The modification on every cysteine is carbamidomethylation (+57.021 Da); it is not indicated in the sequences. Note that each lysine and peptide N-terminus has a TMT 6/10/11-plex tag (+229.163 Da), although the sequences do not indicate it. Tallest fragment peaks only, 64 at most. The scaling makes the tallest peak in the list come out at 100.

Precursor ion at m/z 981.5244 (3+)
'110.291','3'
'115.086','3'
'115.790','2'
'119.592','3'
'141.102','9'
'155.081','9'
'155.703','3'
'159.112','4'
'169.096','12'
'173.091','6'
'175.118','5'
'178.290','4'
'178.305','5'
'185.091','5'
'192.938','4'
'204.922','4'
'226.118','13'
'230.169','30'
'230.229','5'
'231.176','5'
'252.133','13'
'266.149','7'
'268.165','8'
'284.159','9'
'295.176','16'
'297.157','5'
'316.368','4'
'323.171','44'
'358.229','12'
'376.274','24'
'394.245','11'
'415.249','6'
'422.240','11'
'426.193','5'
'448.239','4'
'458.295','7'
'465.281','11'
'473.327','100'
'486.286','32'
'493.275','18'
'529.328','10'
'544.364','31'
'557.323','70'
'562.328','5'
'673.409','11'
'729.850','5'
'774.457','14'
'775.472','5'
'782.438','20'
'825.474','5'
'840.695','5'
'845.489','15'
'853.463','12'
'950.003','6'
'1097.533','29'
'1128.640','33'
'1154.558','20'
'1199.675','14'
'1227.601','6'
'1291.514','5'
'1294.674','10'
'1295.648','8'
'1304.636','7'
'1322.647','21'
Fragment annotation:
y(1) +K: 376.27
y(2) +P: 473.33
y(3) +A: 544.36
y(4) +E: 673.41
y(5) +T: 774.46
y(6) +A: 845.49
y(9) +PSV: 1128.64
y(10) +A: 1199.68
b(1) +Q: 358.23
b(2) +G: 415.25
b(3) +A: 486.29
b(4) +A: 557.32
b(6) +PQ: 782.44
b(7) +A: 853.46
b(9) +EN[Deamidated]: 1097.53
b(10) +G: 1154.56
b(12) +PA: 1322.65
b(12)-H2O: 1304.64
a(3): 458.30
a(4): 529.33
a(7): 825.47
int AP-CO: 141.10
int GP: 155.08
int AP: 169.10
int AT: 173.09
int PS: 185.09
int PQ: 226.12
int PGP: 252.13
int PAP: 266.15
int PAV: 268.17
int PSV: 284.16
int APQ: 297.16
int GPAP: 323.17
int PGPAV: 422.24
int PGPAVA: 493.28
intact tag: 230.17
Potential peptides:
* QGAAPQAEN[Deamidated]GPAPGPAVAPSVATEAPK: 98%
Explained intensity: 82% | Cleavages seen: 17 of 26 | Taxon: Mus musculus | Precursor neutral mass: 2941.551 Da

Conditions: The study covers Homo sapiens and Mus musculus. Sample details: method: TMT isobaric labelling, high pH reversed-phase fractionation, nanoLC-MS/MS DDA; fraction: fraction 7. Proteins were proteolysed with trypsin. The data were collected using HCD fragmentation.